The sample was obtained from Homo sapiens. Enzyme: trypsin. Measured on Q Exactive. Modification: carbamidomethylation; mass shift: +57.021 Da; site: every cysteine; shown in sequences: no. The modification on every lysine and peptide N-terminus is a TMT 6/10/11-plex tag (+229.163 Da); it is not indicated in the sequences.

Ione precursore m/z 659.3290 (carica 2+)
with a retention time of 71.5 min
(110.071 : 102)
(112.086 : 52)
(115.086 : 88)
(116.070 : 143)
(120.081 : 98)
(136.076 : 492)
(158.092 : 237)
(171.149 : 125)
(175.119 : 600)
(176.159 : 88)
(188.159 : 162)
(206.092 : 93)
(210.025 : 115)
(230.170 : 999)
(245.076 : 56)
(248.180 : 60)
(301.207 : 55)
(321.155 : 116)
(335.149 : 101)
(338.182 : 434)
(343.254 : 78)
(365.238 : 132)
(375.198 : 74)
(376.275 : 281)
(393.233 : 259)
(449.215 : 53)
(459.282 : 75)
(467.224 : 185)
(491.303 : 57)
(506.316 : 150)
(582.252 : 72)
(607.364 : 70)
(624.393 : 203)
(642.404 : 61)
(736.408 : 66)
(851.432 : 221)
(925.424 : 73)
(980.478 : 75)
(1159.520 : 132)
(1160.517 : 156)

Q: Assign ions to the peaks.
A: 175.119 -> y1 +R; 338.182 -> y2 +Y; 467.224 -> y3 +E; 582.252 -> y4 +D; 925.424 -> y7 +LTE; 393.233 -> b1 +Y; 506.316 -> b2 +L; 607.364 -> b3 +T; 736.408 -> b4 +E; 851.432 -> b5 +D; 980.478 -> b6 +E; 158.092 -> y1-NH3; 321.155 -> y2-NH3; 449.215 -> y3-H2O; 365.238 -> a1; 245.076 -> ED internal; 112.086 -> imm(R-NH3); 136.076 -> imm(Y); 230.170 -> tag ion

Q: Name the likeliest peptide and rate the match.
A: YLTEDEYR - 99%

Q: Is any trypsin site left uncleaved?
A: No, none.

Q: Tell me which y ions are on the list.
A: y1, y2, y3, y4 and y7.

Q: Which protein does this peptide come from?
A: Nuclear envelope integral membrane protein 2 (NEMP2, A6NFY4), residues 333 to 340.

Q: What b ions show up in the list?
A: b1, b2, b3, b4, b5 and b6.